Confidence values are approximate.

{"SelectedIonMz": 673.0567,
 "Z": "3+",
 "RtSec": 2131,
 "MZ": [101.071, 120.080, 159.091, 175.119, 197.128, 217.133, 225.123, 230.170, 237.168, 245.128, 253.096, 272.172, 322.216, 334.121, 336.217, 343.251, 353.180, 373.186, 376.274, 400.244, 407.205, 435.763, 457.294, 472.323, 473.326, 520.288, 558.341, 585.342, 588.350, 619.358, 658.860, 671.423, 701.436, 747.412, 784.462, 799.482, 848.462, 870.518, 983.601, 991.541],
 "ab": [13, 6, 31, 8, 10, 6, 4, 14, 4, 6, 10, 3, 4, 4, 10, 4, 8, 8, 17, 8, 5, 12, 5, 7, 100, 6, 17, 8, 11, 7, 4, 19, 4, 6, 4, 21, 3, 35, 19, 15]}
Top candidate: (+229.16)-INTLQALWM(+15.99)LDPK(+229.16)
Match confidence: 0.99
Modified residues: a TMT 6/10/11-plex tag on the N-terminus, oxidation on M9 and a TMT 6/10/11-plex tag on K13
Formula: C87[13C]8H155N19[15N]2O24S
Precursor mass error: -0.0 ppm
Share of listed intensity explained: 66%
Order not fixed by the main ion series: none
Fragment annotation: 101.071 imm Q, 159.091 imm W, 230.170 whole tag, 237.168 y2^2, 334.121 internal WM(+15.99), 343.251 b1, 376.274 y1, 457.294 b2, 473.326 y2, 558.341 b3, 588.350 y3, 671.423 b4, 701.436 y4, 799.482 b5, 848.462 y5, 870.518 b6, 983.601 b7

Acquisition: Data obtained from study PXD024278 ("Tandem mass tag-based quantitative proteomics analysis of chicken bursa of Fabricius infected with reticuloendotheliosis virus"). Derived from Gallus gallus. The peptides come from proteins digested with trypsin. The peptide ions were fragmented by HCD; the mass spectrometer was Q Exactive Plus.